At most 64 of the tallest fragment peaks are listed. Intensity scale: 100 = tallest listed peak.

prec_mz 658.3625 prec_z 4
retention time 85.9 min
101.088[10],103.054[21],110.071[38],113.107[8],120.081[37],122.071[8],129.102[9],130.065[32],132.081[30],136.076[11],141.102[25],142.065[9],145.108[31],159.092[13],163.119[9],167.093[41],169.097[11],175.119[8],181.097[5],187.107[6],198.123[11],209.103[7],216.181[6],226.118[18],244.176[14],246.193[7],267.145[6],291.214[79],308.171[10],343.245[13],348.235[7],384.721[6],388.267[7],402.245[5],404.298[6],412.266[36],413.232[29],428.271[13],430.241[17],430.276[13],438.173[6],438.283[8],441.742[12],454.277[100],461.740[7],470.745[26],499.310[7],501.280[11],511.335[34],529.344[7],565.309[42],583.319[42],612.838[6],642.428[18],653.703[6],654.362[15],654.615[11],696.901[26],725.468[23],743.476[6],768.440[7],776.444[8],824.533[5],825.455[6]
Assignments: no ion series assigned
Peptide candidates: no confident match
Neutral mass: 2629.421 Da

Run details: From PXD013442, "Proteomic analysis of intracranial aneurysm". Sample species: Homo sapiens. The study examines the proteomic basis of intracranial aneurysm formation, rupture and subsequent cerebral vasospasm. Pooled brain vessel tissue and serum from three patient subgroups with intracranial aneurysm and a control group without cerebrovascular disorder were compared by iTRAQ labelling, with each run holding all four groups. Sample details: material: brain vessel tissue; groups in itraq mix: control and three intracranial aneurysm subgroups (pooled). Enzymatic digestion was performed using trypsin. Fragment spectra were generated by HCD and measured on LTQ Orbitrap.